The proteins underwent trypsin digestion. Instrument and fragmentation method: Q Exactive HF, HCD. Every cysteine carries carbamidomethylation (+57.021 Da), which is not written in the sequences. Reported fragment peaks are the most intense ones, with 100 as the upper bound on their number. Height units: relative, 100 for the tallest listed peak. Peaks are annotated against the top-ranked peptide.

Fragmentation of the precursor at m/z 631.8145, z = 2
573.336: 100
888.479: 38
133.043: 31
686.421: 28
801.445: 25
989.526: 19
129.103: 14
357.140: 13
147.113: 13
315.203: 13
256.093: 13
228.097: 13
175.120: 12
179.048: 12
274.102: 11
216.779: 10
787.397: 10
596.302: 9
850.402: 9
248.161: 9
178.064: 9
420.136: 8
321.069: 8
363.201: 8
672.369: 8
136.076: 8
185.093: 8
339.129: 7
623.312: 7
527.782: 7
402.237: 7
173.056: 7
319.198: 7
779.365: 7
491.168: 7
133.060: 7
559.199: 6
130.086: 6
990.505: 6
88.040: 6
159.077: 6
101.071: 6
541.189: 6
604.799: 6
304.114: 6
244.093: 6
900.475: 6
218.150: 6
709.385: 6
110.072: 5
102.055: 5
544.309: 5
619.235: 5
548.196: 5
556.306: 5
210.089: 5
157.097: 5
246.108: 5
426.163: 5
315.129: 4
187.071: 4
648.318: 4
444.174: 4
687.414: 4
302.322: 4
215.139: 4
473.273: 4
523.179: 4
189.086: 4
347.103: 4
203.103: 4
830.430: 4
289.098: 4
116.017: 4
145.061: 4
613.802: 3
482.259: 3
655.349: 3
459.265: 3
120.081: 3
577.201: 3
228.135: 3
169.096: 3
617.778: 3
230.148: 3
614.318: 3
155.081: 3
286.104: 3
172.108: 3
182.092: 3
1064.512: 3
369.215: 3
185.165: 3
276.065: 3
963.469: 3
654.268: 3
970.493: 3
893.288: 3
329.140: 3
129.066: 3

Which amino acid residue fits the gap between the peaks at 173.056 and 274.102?
The match is threonine (T): gap 101.046, residue mass 101.048.

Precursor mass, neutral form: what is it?
The expression (m/z − 1.00728) × 2 evaluates to 1261.614 Da.

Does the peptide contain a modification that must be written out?
Modifications to report: none.

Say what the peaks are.
- 175.12: y1
- 363.20: y3
- 573.34: y5
- 686.42: y6
- 801.45: y7
- 888.48: y8
- 989.53: y9
- 173.06: b2
- 274.10: b3
- 577.20: b6
- 556.31: y5-NH3
- 256.09: b3-H2O
- 357.14: b4-H2O
- 444.17: b5-H2O
- 559.20: b6-H2O
- 88.04: a1
- 145.06: a2
- 246.11: a3
- 623.31: prec-NH3^2
- 159.08: int GT
- 185.09: int TT-H2O
- 189.09: int TS
- 203.10: int TT
- 286.10: int TSD-H2O
- 304.11: int TSD

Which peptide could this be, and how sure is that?
DGTTSDIPISTR (almost certain)
Further peaks fit a co-eluting peptide: QATLAMAEETAK (2+), giving y1 147.11, y2 218.15, y3 319.20, y6 648.32, y7 779.37, y8 850.40